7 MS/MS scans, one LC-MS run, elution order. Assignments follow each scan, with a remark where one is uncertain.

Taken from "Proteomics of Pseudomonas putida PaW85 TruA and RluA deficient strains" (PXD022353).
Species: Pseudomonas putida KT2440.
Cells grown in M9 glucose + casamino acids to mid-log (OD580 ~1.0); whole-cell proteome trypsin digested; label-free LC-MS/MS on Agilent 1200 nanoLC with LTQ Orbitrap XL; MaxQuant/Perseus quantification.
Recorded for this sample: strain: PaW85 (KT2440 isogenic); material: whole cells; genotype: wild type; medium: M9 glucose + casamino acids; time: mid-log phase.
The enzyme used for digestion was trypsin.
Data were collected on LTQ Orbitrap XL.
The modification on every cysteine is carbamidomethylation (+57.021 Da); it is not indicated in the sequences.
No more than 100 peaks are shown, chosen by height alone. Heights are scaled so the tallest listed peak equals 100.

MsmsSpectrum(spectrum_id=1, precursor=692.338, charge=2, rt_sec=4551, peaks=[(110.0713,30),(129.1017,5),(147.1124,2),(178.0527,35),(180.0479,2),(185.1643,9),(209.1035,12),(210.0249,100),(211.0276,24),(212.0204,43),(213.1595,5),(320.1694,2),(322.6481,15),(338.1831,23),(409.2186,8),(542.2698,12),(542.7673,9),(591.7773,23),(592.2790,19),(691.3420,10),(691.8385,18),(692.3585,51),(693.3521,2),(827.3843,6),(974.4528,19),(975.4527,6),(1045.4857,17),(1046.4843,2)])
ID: SLHAFGQYSASSK at M+1 [90%]
Identified fragments: 110.0713: immonium H | 129.1017: y1-H2O | 147.1124: y1 | 320.1694: b3-H2O | 338.1831: b3 | 409.2186: b4 | 591.7773: y11++ | 592.2790: y11++ isotope | 691.8385: p++ | 827.3843: y8 | 974.4528: y9 | 975.4527: y9 isotope | 1045.4857: y10 | 1046.4843: y10 isotope

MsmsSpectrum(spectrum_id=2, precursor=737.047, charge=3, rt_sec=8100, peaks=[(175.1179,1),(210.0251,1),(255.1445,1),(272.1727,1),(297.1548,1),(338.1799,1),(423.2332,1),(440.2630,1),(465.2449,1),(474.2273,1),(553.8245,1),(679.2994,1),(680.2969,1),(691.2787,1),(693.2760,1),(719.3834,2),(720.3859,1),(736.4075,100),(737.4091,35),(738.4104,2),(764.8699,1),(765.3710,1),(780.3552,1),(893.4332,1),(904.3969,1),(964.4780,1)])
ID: KYPQALAVSQSAALTPEDYR at M+1 [90%]
Identified fragments: 175.1179: y1 | 297.1548: PQA internal | 338.1799: y2 | 474.2273: y8-NH3++ | 679.2994: y5 | 680.2969: y5 isotope | 780.3552: y6 | 893.4332: y7 | 964.4780: y8

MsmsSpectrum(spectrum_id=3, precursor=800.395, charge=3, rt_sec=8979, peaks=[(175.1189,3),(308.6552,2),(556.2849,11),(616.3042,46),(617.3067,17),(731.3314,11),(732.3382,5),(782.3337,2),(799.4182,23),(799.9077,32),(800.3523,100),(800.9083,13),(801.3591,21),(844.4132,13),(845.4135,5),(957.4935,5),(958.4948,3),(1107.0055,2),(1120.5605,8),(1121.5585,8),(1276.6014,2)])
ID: VKEAMGSQVCSVYLLDPETNR at M+3 [90%]
Identified fragments: 175.1189: y1 | 308.6552: b6++ | 616.3042: b6 | 617.3067: b6 isotope | 731.3314: y6 | 732.3382: y6 isotope | 844.4132: y7 | 845.4135: y7 isotope | 957.4935: y8 | 958.4948: y8 isotope | 1120.5605: y9 | 1121.5585: y9 isotope | 1276.6014: b12

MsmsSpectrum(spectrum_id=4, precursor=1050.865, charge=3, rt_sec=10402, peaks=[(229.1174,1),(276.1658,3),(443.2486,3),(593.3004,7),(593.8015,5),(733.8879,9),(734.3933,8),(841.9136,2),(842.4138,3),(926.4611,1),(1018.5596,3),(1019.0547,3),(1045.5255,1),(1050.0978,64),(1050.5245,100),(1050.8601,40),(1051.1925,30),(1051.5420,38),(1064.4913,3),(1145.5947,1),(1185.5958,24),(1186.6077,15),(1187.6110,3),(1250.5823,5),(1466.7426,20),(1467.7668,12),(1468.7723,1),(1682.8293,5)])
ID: KKVDETAAFLCSQGFPALPYHAGLAAETR at M+2 [60%]
Identified fragments: 276.1658: y2 | 593.3004: y11++ | 593.8015: y11++ isotope | 733.8879: y14++ | 734.3933: y14++ isotope | 841.9136: b15++ | 842.4138: b15++ isotope | 1185.5958: y11 | 1186.6077: y11 isotope | 1187.6110: y11 2nd isotope | 1682.8293: b15

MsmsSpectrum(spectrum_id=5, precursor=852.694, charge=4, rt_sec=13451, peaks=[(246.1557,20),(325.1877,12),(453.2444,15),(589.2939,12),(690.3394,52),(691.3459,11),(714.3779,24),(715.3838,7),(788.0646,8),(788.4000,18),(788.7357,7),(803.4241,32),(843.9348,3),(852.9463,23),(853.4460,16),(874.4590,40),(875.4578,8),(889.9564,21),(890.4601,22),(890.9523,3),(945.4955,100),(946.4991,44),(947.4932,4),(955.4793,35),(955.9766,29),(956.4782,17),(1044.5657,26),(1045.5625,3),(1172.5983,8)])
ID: AHPSILDSVKVTAWGSEMPLNQVAAITVEDAR at M+2 [85%]
Identified fragments: 246.1557: y2 | 325.1877: PLN internal | 453.2444: PLNQ internal | 589.2939: y5 | 690.3394: y6 | 691.3459: y6 isotope | 788.0646: b22+++ | 788.4000: b22+++ isotope | 788.7357: b22+++ 2nd isotope | 803.4241: y7 | 874.4590: y8 | 875.4578: y8 isotope | 889.9564: b17++ | 890.4601: b17++ isotope | 945.4955: y9 | 946.4991: y9 isotope | 955.4793: b18++ | 955.9766: b18++ isotope | 956.4782: b18++ 2nd isotope | 1044.5657: y10 | 1045.5625: y10 isotope | 1172.5983: b22-H2O++

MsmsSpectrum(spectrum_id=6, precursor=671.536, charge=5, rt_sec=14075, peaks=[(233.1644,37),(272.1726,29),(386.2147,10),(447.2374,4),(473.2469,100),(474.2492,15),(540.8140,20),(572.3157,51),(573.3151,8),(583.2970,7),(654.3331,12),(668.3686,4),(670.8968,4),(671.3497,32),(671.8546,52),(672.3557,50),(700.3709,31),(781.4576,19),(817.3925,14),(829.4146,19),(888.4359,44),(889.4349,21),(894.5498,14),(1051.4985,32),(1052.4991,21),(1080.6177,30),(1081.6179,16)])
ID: FVGHAAAYAYLAM[Oxidation]QDAIKDAGLTEEQVSNPR at M+1 [45%] / FVGHAAAYAYLAMQDAIKDSGLTEEQVSNPR at M+1 [40%]
Identified fragments (top candidate): 272.1726: y2 | 386.2147: y3 | 473.2469: y4 | 474.2492: y4 isotope | 572.3157: y5 | 573.3151: y5 isotope | 583.2970: b6 | 654.3331: b7 | 700.3709: y6 | 817.3925: b8 | 829.4146: y7 | 888.4359: b9 | 889.4349: b9 isotope | 1051.4985: b10 | 1052.4991: b10 isotope

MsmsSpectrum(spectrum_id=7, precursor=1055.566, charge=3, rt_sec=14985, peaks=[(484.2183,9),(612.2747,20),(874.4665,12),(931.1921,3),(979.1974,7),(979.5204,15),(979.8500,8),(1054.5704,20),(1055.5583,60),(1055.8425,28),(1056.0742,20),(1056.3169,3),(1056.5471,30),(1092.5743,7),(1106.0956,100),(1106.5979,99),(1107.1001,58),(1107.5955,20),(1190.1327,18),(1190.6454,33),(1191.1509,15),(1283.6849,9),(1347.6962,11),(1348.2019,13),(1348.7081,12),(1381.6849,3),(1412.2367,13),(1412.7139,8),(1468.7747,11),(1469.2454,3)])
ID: DGIRPQAQADLTDLPRPPLGVPAWEQLLP at M+1 [50%] / DGIRPQAQADLTDLPRPPLGVPAWEQ[Deamidated]LLP [5%]
Identified fragments (top candidate): 484.2183: PAWE internal | 612.2747: PAWEQ internal | 874.4665: b16++ | 1092.5743: y10-NH3 | 1106.0956: b21++ | 1106.5979: b21++ isotope | 1107.1001: b21++ 2nd isotope | 1107.5955: b21++ 3rd isotope | 1190.1327: b23++ | 1347.6962: b25++ | 1348.2019: b25++ isotope | 1348.7081: b25++ 2nd isotope | 1381.6849: b13